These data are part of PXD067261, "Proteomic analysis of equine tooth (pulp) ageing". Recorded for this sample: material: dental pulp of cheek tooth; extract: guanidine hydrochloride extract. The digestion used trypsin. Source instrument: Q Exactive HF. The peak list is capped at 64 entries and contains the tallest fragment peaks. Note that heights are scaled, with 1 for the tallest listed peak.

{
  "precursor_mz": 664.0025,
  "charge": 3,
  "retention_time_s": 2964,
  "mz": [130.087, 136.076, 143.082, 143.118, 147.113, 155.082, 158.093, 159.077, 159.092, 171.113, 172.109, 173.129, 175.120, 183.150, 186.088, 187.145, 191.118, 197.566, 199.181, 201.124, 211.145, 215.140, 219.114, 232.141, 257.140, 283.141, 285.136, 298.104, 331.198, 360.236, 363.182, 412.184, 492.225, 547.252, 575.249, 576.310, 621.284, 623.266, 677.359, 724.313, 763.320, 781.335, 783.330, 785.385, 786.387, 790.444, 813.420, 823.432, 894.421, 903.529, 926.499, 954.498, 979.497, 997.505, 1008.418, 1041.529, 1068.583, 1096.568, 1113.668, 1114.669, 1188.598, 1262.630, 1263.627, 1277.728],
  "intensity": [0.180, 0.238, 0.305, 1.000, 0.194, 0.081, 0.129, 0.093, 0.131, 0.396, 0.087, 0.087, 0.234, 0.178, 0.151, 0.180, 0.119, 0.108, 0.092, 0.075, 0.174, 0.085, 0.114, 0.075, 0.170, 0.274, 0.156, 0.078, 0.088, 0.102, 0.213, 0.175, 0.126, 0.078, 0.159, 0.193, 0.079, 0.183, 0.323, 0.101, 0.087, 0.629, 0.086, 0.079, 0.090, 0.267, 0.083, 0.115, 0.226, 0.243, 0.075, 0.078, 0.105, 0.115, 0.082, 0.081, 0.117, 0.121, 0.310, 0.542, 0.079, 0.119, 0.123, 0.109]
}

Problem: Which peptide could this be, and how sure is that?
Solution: AASDAGVRPATVLGTMEMGR
Confidence: 0.99

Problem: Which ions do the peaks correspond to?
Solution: y7 781.335, b2 143.082, y1 175.120, y8 894.421, y3 363.182, y5 623.266, y1-NH3 158.093, y4 492.225, y12 iso1 1263.627, b12 1096.568, y12 1262.630, a12 1068.583, y16²⁺ 823.432, b11 997.505, b11-H2O 979.497, y6 724.313, y7-H2O 763.320, y2 232.141
Another precursor seems to contribute: GLEPGQEYPILLTSEKGR (3+, m/z 663.02): b2 171.113, y3 360.236, y5 576.310, y6 677.359, y7 790.444, y8 903.529, y10 1113.668